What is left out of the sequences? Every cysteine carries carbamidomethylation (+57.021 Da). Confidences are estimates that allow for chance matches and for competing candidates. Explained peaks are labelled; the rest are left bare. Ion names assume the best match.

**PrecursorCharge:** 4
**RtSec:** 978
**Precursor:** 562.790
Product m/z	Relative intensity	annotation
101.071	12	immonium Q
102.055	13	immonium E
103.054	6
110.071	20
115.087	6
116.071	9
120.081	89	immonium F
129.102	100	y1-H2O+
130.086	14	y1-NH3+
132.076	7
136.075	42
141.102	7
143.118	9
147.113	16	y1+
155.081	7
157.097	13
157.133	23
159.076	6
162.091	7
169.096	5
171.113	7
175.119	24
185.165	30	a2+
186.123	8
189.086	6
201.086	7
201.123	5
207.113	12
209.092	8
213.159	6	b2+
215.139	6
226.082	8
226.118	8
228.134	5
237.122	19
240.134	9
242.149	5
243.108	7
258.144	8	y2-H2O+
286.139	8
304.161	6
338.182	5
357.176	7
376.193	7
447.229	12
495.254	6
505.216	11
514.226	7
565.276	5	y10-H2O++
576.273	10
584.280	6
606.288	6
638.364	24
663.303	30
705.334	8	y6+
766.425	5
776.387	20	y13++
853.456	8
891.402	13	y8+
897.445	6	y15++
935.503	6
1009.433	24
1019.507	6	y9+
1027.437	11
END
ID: LVNQEIEKFQKGEGKDEEK [90%]
Mods: none
Elemental formula: C97H158N26O35
Calculated mass: 2247.1383 Da
Protein: KH domain-containing, RNA-binding, signal transduction-associated protein 3 (KHDRBS3, O75525)
Neutral mass: 2247.131 Da
Stretches of unproven order: L1-V2, N3-Q4, E5-I6, E7-Q10, G12-E13, G14-E18

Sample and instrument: The analysed material came from Homo sapiens. Enzyme used for proteolysis: trypsin. The peptide ions were fragmented by HCD.